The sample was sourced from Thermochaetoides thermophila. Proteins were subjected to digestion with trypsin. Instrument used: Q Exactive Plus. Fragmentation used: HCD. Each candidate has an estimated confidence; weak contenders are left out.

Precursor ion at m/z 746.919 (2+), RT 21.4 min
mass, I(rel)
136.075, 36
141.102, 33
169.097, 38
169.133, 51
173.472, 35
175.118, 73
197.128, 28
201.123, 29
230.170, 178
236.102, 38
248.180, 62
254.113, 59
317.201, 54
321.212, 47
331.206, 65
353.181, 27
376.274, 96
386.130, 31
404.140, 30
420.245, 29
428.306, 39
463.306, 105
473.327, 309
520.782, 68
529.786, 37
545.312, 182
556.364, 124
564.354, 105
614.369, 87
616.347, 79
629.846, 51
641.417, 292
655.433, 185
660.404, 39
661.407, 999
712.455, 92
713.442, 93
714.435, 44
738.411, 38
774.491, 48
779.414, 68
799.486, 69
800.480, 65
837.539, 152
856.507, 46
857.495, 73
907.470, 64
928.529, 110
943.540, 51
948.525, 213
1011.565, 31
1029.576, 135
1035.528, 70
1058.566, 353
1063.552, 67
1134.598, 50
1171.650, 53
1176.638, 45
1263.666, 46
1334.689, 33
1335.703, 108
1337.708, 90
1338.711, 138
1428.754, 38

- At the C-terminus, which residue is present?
  That is arginine (R).

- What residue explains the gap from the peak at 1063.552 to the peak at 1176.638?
  That is a gap of 113.086, so it matches leucine or isoleucine (L/I) (residue mass 113.084).

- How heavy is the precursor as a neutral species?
  In daltons, 1491.823, from (m/z − 1.00728) × 2.

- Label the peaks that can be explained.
  175.118 [y1 +R], 948.525 [y8], 1063.552 [y9 +N(deam)], 1176.638 [y10 +L], 317.201 [b1 +(tmt)-S], 545.312 [b3 +LN(deam)], 616.347 [b4 +A], 779.414 [b5 +Y], 907.470 [b6 +Q], 1035.528 [b7 +Q], 1134.598 [b8 +V], 738.411 [prec-NH3²⁺], 136.075 [imm(Y)], 230.170 [cleaved tag]

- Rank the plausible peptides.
  1) (tmt)-SLN(deam)AYQQVIAR, high, 99%

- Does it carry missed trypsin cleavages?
  None present.